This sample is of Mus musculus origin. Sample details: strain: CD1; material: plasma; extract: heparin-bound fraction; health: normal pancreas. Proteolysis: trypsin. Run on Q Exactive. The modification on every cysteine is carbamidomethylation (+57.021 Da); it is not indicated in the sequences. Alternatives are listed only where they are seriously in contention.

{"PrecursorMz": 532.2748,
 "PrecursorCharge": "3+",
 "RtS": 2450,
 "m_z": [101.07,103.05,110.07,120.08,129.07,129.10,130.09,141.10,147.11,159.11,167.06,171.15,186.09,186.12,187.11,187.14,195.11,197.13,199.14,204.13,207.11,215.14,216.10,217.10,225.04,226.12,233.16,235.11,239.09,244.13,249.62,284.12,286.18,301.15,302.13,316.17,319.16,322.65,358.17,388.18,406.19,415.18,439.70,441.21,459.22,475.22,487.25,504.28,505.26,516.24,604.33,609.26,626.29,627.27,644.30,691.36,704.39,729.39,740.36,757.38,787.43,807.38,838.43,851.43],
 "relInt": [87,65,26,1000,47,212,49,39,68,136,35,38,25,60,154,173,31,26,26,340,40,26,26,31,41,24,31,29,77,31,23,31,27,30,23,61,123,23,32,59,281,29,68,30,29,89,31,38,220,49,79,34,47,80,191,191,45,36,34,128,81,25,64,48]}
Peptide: KDNTGQIFSVVSN[+0.9840]GK
Match probability: 99%
Alternative assignments: none close
Mods: deamidation on N13
Chemical formula: C68H111N19O25
Error: +1.7 ppm
Intensity explained: 76%
Order taken from the database: K1-D2
Annotation: 101.07 -> imm Q, 120.08 -> imm F, 129.10 -> y1-H2O, 130.09 -> y1-NH3, 147.11 -> y1, 171.15 -> int(VV-CO), 186.09 -> int(GQ), 186.12 -> y2-H2O, 187.11 -> y2-NH3, 199.14 -> int(VV), 204.13 -> y2, 207.11 -> int(FS-CO), 216.10 -> int(NT), 217.10 -> int(FS-H2O), 226.12 -> b2-H2O, 235.11 -> int(FS), 244.13 -> b2, 249.62 -> b5-H2O 2+, 286.18 -> int(SVV), 301.15 -> y3-H2O, 302.13 -> y3-NH3, 319.16 -> y3, 322.65 -> b6 2+, 358.17 -> b3, 388.18 -> y4-H2O, 406.19 -> y4, 441.21 -> b4-H2O, 459.22 -> b4, 487.25 -> y5-H2O, 505.26 -> y5, 516.24 -> b5, 604.33 -> y6, 626.29 -> b6-H2O, 627.27 -> b6-NH3, 644.30 -> b6, 691.36 -> y7, 729.39 -> a7, 740.36 -> b7-NH3, 757.38 -> b7, 838.43 -> y8